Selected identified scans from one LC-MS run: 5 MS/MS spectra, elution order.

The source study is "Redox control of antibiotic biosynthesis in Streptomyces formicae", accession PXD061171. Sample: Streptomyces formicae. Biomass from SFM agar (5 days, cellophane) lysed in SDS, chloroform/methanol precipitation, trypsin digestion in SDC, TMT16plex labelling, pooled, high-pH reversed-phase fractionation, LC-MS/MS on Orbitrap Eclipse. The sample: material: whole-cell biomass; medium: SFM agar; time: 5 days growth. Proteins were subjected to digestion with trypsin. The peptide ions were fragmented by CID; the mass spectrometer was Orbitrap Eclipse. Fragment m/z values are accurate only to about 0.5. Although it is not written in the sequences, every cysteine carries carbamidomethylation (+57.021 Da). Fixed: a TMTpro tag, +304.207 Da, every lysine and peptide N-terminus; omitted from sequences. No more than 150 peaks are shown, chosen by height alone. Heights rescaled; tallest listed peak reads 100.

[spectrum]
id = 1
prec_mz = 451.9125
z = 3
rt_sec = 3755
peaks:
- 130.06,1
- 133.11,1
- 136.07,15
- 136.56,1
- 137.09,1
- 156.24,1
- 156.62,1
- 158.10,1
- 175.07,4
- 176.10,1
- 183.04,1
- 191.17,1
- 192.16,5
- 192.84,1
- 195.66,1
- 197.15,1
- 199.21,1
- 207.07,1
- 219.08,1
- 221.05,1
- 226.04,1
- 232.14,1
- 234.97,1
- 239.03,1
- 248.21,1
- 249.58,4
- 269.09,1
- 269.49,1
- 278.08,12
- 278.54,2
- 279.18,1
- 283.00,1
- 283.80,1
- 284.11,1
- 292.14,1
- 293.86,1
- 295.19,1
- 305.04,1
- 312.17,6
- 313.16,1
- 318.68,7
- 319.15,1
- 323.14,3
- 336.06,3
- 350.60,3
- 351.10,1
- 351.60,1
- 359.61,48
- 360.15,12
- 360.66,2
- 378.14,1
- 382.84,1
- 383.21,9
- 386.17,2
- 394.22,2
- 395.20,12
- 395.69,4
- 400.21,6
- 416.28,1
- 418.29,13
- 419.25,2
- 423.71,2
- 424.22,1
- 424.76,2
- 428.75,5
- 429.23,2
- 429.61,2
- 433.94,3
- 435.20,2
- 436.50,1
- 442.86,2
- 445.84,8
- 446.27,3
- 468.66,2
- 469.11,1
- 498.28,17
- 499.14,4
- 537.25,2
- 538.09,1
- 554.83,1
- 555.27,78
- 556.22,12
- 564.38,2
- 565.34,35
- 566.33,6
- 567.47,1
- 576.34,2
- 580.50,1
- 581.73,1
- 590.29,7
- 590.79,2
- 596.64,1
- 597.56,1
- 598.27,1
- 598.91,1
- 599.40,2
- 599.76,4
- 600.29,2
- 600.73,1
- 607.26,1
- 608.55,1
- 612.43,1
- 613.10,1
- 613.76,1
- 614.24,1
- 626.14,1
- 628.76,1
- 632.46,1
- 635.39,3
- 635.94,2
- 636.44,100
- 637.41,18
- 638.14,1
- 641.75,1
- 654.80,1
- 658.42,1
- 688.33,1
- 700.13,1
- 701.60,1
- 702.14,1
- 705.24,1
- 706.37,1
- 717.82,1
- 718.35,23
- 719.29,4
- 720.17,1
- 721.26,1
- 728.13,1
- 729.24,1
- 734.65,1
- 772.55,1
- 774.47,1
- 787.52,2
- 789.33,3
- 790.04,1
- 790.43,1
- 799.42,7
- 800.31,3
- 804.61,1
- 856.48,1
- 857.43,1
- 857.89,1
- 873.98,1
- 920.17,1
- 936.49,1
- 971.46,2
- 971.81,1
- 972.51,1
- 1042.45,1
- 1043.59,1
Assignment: LFAYGDAHR
How sure: very high
Lower-ranked matches: none found
Formula: C56[13C]7H93N15[15N]2O16 | Mass error: -0.4 ppm | Bonds covered: 8 of 8
Peak identities: 136.07 [immonium Y] | 175.07 [y1] | 192.16 [y3^2+] | 249.58 [y4^2+] | 278.08 [y5^2+] | 312.17 [y2] | 359.61 [y6^2+] | 383.21 [y3] | 395.20 [y7^2+] | 400.21 [b4^2+] | 418.29 [b1] | 419.25 [b1 M+1] | 428.75 [b5^2+] | 498.28 [y4] | 499.14 [y4 M+1] | 555.27 [y5] | 556.22 [y5 M+1] | 565.34 [b2] | 566.33 [b2 M+1] | 590.29 [b8^2+] | 636.44 [b3] | 637.41 [b3 M+1] | 718.35 [y6] | 719.29 [y6 M+1] | 789.33 [y7] | 799.42 [b4] | 800.31 [b4 M+1] | 971.46 [b6]

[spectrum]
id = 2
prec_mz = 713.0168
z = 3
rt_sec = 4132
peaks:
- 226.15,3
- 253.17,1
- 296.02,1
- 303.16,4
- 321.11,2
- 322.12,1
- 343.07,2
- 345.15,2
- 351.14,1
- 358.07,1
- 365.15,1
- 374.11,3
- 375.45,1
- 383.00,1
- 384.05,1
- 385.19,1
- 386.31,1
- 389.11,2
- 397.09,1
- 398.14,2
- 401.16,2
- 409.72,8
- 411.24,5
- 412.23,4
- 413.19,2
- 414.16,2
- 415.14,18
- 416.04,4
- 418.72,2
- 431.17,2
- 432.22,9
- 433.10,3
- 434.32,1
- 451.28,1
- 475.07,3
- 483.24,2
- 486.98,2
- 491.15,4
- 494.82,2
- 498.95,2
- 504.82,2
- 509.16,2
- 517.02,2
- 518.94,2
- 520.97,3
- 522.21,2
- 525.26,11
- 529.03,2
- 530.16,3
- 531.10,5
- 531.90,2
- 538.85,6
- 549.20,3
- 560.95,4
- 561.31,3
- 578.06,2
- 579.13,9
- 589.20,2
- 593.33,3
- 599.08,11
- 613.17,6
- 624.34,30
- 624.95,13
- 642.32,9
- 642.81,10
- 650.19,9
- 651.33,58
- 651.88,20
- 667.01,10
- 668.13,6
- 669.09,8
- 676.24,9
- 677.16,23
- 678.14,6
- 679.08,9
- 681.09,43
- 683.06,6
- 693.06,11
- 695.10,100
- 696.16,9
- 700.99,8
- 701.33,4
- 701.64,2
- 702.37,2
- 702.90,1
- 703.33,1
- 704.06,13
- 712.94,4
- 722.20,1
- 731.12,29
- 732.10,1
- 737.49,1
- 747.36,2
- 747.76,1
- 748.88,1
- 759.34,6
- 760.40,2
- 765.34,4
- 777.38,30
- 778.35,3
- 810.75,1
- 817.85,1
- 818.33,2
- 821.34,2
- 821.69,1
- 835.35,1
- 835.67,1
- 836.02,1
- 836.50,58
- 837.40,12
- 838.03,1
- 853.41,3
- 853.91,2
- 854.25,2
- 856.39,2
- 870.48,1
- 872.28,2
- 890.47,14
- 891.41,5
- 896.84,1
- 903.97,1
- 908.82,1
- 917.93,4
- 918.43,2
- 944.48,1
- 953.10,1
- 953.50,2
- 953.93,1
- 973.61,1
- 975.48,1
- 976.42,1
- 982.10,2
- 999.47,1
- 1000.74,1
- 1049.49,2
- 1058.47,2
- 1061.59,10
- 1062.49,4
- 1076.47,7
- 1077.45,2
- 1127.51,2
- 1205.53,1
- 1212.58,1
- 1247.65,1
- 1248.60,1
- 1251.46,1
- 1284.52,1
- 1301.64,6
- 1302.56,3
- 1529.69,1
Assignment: ETETAPQWLTDEEQR
How sure: very high
Lower-ranked matches: none found
Formula: C85[13C]7H142N22[15N]2O34 | Mass error: -0.5 ppm | Bonds covered: 9 of 14
Peak identities: 303.16 [y2] | 415.14 [y3-NH3] | 416.04 [y3-NH3 M+1] | 432.22 [y3] | 433.10 [y3 M+1] | 538.85 [y8^2+] | 561.31 [y4] | 624.34 [b8^2+] | 642.32 [y10-H2O^2+] | 651.33 [y10^2+] | 676.24 [y5] | 681.09 [b9^2+] | 759.34 [y6-H2O] | 760.40 [y6-H2O M+1] | 765.34 [b4] | 777.38 [y6] | 778.35 [y6 M+1] | 836.50 [b5] | 837.40 [b5 M+1] | 853.41 [b12^2+] | 890.47 [y7] | 891.41 [y7 M+1] | 917.93 [b13^2+] | 1061.59 [b7] | 1062.49 [b7 M+1] | 1076.47 [y8] | 1077.45 [y8 M+1] | 1301.64 [y10] | 1302.56 [y10 M+1]

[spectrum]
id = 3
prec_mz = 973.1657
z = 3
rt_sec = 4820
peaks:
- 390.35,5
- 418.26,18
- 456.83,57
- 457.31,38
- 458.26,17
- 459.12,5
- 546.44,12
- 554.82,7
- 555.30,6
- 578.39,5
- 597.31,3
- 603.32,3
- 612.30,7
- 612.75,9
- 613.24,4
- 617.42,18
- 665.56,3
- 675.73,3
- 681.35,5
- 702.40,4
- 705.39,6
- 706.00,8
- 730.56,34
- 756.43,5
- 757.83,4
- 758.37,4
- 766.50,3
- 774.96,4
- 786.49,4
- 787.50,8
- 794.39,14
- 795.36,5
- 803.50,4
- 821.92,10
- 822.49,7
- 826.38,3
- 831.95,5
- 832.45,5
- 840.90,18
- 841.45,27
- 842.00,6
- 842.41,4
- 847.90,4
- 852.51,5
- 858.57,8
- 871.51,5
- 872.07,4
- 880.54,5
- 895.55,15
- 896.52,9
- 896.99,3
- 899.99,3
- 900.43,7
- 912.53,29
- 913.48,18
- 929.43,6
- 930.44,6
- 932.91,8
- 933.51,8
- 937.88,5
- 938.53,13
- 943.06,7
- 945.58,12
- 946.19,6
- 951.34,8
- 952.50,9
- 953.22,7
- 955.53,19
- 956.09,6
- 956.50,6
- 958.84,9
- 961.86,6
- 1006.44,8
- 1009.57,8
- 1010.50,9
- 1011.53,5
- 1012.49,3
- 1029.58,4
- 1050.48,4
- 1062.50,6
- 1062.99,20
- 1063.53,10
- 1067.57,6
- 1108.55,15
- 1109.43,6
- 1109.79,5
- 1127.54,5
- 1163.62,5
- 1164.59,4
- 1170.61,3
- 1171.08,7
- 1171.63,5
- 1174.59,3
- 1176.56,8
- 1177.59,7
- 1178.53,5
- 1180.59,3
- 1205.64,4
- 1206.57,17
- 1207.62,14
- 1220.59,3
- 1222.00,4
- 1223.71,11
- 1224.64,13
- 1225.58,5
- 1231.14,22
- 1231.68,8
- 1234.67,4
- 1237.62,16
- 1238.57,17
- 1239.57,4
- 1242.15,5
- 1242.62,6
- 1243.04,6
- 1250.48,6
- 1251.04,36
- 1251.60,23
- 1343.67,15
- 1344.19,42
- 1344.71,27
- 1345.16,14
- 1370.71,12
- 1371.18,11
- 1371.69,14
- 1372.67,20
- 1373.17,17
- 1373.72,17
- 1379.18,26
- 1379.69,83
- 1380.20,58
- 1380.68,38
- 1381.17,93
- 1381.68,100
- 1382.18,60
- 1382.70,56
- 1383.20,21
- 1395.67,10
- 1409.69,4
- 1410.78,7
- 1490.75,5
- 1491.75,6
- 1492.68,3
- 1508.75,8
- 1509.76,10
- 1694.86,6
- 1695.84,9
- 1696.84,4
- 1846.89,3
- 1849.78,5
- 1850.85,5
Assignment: ICSETNVEGTIWPVDANLRPEGR
How sure: very high
Lower-ranked matches: none found
Formula: C119[13C]7H202N34[15N]2O41S | Mass error: +1.0 ppm | Bonds covered: 12 of 22
Peak identities: 390.35 [a1] | 418.26 [b1] | 456.83 [y8^2+] | 578.39 [b2] | 612.75 [y11^2+] | 705.39 [y12^2+] | 794.39 [b4] | 795.36 [b4 M+1] | 840.90 [y15^2+] | 841.45 [y7] | 895.55 [b5 or y8-NH3] | 912.53 [y8] | 913.48 [y8 M+1] | 1010.50 [y9-NH3] | 1011.53 [y9-NH3 M+1] | 1062.99 [y19^2+] | 1108.55 [b7] | 1109.43 [b7 M+1] | 1170.61 [y21^2+] | 1206.57 [y11-NH3] | 1207.62 [y11-NH3 M+1] | 1220.59 [b8-NH3] | 1223.71 [y11] | 1237.62 [b8] | 1251.04 [y22^2+] | 1343.67 [b21^2+] | 1372.67 [b22^2+] | 1395.67 [b10] | 1409.69 [y12] | 1508.75 [b11] | 1694.86 [b12]

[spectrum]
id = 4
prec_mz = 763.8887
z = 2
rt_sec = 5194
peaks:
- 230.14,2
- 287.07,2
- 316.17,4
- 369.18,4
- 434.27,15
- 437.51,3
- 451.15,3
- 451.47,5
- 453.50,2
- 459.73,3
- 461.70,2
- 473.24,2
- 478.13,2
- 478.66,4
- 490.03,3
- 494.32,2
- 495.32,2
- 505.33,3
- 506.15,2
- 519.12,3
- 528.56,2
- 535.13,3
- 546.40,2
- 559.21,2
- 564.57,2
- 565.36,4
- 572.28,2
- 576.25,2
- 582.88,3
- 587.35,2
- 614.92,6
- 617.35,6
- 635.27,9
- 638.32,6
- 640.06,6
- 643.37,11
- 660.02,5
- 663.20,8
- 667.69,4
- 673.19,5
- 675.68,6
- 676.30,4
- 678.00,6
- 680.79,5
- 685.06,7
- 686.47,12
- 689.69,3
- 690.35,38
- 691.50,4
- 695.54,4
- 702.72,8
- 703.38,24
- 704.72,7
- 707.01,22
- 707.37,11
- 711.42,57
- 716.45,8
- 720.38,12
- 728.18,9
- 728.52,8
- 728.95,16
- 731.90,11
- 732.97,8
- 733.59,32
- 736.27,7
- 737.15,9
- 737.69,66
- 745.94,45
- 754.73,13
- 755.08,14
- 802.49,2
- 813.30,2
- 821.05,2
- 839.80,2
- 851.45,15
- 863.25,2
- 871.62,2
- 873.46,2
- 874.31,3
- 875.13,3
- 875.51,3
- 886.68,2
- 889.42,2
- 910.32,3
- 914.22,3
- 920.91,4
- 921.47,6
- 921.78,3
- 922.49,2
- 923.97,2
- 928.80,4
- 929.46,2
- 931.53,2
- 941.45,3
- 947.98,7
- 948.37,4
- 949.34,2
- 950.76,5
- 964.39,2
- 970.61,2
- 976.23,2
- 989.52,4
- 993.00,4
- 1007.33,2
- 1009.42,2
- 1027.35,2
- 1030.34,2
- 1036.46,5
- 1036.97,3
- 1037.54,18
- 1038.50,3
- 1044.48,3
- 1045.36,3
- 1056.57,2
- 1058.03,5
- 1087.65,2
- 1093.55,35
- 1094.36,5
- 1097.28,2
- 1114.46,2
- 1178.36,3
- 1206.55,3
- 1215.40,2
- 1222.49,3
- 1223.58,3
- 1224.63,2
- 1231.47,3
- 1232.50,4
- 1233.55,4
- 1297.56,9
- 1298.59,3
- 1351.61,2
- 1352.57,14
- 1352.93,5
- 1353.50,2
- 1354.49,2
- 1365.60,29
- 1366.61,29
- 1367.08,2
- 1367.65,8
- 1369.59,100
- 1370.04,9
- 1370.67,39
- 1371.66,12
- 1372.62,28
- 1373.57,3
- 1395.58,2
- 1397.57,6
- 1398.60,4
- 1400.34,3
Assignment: EGFVNWWER
How sure: high
Lower-ranked matches: none found
Formula: C66[13C]7H100N16[15N]2O18 | Mass error: -0.7 ppm | Bonds covered: 7 of 8
Peak identities: 434.27 [b1] | 638.32 [b3] | 676.30 [y4] | 755.08 [p-H2O^2+] | 851.45 [b5] | 1036.46 [y7] | 1037.54 [b6] | 1038.50 [b6 M+1] | 1093.55 [y8] | 1094.36 [y8 M+1] | 1223.58 [b7] | 1224.63 [b7 M+1] | 1352.57 [b8]

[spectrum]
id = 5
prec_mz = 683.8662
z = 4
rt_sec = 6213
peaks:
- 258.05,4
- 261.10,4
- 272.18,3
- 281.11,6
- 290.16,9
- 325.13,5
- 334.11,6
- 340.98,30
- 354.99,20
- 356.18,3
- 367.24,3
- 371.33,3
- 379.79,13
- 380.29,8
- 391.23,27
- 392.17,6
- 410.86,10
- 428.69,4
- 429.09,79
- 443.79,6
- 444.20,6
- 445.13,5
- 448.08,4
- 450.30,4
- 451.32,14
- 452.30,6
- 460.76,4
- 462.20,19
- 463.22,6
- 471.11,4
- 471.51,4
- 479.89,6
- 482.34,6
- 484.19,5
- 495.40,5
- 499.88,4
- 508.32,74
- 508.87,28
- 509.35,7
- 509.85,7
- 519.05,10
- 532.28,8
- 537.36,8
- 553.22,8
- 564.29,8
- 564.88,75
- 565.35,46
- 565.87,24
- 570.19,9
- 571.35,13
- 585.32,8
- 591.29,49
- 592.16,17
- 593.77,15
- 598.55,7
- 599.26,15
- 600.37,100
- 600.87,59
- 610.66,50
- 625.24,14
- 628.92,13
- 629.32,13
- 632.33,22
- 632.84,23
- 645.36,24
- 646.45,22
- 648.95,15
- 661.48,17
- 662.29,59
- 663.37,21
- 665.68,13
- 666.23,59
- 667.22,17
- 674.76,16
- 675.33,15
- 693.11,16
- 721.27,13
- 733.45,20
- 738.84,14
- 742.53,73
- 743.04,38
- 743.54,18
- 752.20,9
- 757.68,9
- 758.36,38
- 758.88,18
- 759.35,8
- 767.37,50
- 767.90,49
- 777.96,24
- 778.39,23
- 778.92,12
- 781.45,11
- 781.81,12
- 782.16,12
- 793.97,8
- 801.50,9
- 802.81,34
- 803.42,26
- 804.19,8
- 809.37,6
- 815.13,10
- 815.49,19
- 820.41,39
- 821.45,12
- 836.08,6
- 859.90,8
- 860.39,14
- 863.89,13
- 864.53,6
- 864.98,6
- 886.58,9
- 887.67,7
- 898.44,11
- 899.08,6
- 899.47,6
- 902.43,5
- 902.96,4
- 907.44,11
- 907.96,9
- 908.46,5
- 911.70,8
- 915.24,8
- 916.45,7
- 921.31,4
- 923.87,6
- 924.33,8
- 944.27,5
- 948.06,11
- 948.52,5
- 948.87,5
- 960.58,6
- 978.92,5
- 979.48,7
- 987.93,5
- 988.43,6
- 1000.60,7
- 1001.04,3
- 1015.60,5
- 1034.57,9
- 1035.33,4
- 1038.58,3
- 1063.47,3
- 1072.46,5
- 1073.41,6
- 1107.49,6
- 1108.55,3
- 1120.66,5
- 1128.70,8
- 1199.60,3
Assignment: VQLLQELAGQVADGSVSAAEATDR
How sure: very high
Lower-ranked matches: none found
Formula: C109[13C]7H195N31[15N]2O42 | Mass error: +1.6 ppm | Bonds covered: 18 of 23
Peak identities: 272.18 [y2-H2O] | 290.16 [y2] | 391.23 [y3] | 392.17 [y3 M+1] | 410.86 [y8^2+] | 444.20 [y4-H2O] | 462.20 [y4] | 463.22 [y4 M+1] | 532.28 [b2 or y11^2+] | 591.29 [y5] | 592.16 [y5 M+1] | 625.24 [y13^2+] | 645.36 [b3 or y6-NH3] | 662.29 [y6] | 663.37 [y6 M+1] | 674.76 [y14^2+] | 738.84 [y15^2+] | 758.36 [b4 or y16-H2O^2+] | 767.37 [y16^2+] | 777.96 [b12^2+] | 802.81 [y17^2+] | 820.41 [y8] | 821.45 [y8 M+1] | 859.90 [y18^2+] | 863.89 [b14^2+] | 886.58 [b5] | 902.43 [y9-NH3] | 907.44 [b15^2+] | 948.06 [b16-H2O^2+] | 987.93 [y20^2+] | 1015.60 [b6] | 1063.47 [y11] | 1128.70 [b7]